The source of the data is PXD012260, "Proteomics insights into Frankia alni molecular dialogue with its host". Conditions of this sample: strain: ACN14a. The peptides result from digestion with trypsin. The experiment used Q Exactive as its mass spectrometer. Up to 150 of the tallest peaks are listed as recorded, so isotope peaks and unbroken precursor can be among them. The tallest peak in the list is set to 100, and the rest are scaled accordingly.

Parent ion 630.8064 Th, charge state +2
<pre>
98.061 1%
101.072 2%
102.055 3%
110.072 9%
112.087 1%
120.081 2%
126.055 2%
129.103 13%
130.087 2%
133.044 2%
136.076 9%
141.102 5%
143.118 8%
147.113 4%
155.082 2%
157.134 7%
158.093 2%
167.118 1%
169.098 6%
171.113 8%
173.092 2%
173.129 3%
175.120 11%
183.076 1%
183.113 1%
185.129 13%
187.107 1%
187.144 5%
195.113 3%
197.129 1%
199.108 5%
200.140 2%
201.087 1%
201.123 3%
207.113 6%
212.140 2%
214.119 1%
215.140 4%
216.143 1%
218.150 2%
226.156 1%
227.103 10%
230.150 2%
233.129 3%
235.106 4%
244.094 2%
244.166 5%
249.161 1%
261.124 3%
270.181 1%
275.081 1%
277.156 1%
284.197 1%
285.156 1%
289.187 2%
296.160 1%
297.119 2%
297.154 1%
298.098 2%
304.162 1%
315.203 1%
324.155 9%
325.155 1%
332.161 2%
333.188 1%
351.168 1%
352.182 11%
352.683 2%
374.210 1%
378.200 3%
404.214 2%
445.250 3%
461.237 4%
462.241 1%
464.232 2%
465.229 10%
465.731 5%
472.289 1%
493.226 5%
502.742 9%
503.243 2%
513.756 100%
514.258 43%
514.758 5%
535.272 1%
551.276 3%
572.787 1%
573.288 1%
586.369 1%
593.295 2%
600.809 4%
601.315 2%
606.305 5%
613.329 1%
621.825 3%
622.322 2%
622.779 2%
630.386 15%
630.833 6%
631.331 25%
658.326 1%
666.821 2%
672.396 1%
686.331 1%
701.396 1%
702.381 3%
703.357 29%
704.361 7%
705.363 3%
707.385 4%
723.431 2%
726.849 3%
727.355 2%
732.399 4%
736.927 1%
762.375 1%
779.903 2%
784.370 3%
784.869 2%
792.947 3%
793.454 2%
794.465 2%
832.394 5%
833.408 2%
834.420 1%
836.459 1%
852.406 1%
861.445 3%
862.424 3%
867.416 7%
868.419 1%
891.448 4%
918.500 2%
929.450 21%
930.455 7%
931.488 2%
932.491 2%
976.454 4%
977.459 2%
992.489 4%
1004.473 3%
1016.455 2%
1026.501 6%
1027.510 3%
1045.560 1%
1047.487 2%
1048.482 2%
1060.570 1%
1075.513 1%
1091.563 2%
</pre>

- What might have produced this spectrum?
  YAPPEPAAMSAR
Confidence in the match: 0.99

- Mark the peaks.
  175.12 (y1), 333.19 (y3), 464.23 (y4), 535.27 (y5), 606.31 (y6), 703.36 (y7), 352.18 (y7(2+)), 832.39 (y8), 929.45 (y9), 465.23 (y9(2+)), 1026.50 (y10), 513.76 (y10(2+)), 235.11 (b2), 332.16 (b3), 158.09 (y1-NH3), 686.33 (y7-NH3), 207.11 (a2), 304.16 (a3), 141.10 (int AP-CO), 167.12 (int PP-CO), 169.10 (int AP), 195.11 (int PP), 199.11 (int PE-CO), 227.10 (int PE), 324.16 (int PPE), 102.06 (immonium E), 112.09 (immonium R-NH3), 136.08 (immonium Y), 352.68 (y7(2+) M+1), 465.73 (y9(2+) M+1), 514.26 (y10(2+) M+1), 514.76 (y10(2+) M+2), 704.36 (y7 M+1), 705.36 (y7 M+2), 930.46 (y9 M+1), 1027.51 (y10 M+1)

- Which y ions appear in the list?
  y1, y3, y4, y5, y6, y7, y8, y9 and y10.

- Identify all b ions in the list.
  b2 and b3.

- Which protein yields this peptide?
  Uncharacterized protein (FRAAL6065, Q0RCY5), residues 182 to 193.

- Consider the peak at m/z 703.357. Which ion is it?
  Identity of m/z 703.357: y7 - the last 7 residues (PAAMSAR), charge 1+.